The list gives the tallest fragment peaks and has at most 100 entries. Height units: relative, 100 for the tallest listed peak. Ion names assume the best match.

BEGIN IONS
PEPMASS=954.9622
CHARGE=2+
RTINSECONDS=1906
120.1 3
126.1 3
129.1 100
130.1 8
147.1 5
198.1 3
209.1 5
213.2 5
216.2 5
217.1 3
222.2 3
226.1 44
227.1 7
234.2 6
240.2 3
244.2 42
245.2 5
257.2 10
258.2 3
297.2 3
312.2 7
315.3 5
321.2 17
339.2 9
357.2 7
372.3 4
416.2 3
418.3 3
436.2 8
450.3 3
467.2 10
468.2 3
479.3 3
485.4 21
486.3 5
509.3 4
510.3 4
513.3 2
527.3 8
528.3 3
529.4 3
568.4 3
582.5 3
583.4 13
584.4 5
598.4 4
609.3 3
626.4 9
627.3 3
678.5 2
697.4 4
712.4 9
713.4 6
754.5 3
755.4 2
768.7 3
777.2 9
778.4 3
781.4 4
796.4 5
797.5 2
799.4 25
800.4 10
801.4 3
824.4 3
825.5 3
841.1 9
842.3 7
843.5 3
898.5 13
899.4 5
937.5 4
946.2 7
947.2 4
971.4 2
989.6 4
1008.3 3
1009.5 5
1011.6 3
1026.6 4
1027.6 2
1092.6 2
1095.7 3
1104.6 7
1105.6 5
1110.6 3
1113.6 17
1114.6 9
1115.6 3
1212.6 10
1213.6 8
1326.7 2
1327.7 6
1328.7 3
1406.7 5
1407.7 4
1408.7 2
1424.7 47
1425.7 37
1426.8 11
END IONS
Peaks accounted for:
147.1 → y1
234.2 → y2
321.2 → y3
436.2 → y4
583.4 → y5
712.4 → y6
799.4 → y7
898.5 → y8
1026.6 → y9
1113.6 → y10
1212.6 → y11
1327.7 → y12
1424.7 → y13
777.2 → y14^2+
841.1 → y15^2+
357.2 → b3
485.4 → b4
582.5 → b5
697.4 → b6
796.4 → b7
1011.6 → b9
1110.6 → b10
1326.7 → b12
129.1 → y1-18
216.2 → y2-18
418.3 → y4-18
781.4 → y7-18
1009.5 → y9-17
1406.7 → y13-18
339.2 → b3-18
467.2 → b4-18
1092.6 → b10-18
120.1 → imm F
468.2 → b4-18 iso1
486.3 → b4 iso1
584.4 → y5 iso1
797.5 → b7 iso1
800.4 → y7 iso1
899.4 → y8 iso1
1027.6 → y9 iso1
1114.6 → y10 iso1
1213.6 → y11 iso1
1328.7 → y12 iso1
1425.7 → y13 iso1
Plausible peptides:
* [Acetyl]-ADKKPDVSQVSEFDSSK 98%
Modified residues: acetylation on the N-terminus
Calculated monoisotopic mass: 1907.9113 Da
Bond coverage: 15 of 16
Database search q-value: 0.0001
Source protein: Thypedin (A0A913YEG0)
Protein's organism: Exaiptasia diaphana
Order not fixed by the main ion series: A1-D2

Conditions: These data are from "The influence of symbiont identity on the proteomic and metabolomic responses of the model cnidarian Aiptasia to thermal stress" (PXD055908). Organism: Exaiptasia diaphana. Experimental condition: material: host tissue fraction (symbionts removed). The enzyme used for digestion was trypsin. Fragmentation: HCD; instrument: Orbitrap Fusion Lumos. Fragment tolerance: 0.5 m/z.